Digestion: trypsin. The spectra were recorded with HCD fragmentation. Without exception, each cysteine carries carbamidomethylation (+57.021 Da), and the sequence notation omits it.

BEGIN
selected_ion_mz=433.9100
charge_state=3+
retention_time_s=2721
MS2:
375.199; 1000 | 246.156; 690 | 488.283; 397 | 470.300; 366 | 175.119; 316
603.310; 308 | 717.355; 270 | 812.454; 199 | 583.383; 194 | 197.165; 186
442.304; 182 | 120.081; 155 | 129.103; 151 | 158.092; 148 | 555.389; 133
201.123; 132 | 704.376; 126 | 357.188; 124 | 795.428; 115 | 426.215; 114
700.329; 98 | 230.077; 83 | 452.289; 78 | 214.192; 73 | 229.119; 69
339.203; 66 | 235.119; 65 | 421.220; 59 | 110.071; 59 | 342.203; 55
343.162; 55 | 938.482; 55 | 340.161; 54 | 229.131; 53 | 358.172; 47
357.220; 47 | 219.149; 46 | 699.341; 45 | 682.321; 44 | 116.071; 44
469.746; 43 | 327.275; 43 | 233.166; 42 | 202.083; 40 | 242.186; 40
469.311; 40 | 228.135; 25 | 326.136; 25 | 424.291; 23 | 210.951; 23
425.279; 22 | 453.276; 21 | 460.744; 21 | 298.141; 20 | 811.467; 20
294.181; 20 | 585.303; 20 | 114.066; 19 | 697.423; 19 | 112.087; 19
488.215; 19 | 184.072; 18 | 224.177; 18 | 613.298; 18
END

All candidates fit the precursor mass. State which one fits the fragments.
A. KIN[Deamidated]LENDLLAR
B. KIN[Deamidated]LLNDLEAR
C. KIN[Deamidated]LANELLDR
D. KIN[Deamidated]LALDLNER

It is B, KIN[Deamidated]LLNDLEAR.

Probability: 0.90
Fragment assignments: 112.087 R-NH3 immonium, 158.092 y1-NH3, 175.119 y1, 201.123 int IN[Deamidated]-CO, 202.083 int ND-CO, 214.192 a2, 224.177 b2-H2O, 228.135 int LN, 229.119 int IN[Deamidated], 229.131 y2-NH3, 230.077 int ND, 242.186 b2, 246.156 y2, 339.203 b3-H2O, 342.203 int IN[Deamidated]L, 343.162 int LND, 357.188 y3-H2O, 358.172 y3-NH3, 375.199 y3, 442.304 a4, 452.289 b4-H2O, 453.276 b4-NH3, 470.300 b4, 488.283 y4, 555.389 a5, 583.383 b5, 585.303 y5-H2O, 603.310 y5, 697.423 b6, 699.341 y6-H2O, 700.329 y6-NH3, 717.355 y6, 795.428 b7-NH3, 812.454 b7